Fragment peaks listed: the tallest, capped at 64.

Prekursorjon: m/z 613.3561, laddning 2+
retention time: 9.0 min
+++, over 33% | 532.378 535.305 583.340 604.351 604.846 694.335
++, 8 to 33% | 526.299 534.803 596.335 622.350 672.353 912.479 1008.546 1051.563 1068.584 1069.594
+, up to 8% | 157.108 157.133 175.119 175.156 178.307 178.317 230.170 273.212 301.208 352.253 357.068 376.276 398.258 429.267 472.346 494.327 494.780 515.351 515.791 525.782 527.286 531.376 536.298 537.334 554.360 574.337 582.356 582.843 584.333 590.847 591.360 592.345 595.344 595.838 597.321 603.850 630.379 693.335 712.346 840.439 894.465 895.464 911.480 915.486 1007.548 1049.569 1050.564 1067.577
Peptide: (tmt)-AQAGDK(tmt)R with a sodium ion in place of a proton (+21.982 Da) (unlocalised)
Confidence in the match: high, 90%
Other possibilities: n/a
Observed mass: 1224.698 Da
Fragment assignments: 157.108 (y1-H2O); 175.119 (y1); 230.170 (whole tag); 273.212 (a1); 301.208 (b1); 429.267 (b2); 515.351 (y2-NH3); 526.299 (b6^2+); 532.378 (y2); 604.351 (precursor-H2O^2+); 604.846 (precursor-NH3^2+); 694.335 (b5)

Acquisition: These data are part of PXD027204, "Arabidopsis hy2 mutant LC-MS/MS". The analysed material came from Arabidopsis thaliana. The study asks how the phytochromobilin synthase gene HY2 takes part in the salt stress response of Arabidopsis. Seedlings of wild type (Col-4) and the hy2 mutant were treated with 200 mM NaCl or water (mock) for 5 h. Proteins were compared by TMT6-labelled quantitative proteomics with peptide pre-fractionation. Conditions of this sample: strain: Col-4; material: seedlings; genotype: wild type; medium: half-strength Murashige and Skoog, 1% sucrose, agar; fraction: 5. Enzyme used for proteolysis: trypsin. Mass spectrometer: Orbitrap Fusion Lumos. Fragmentation method: HCD.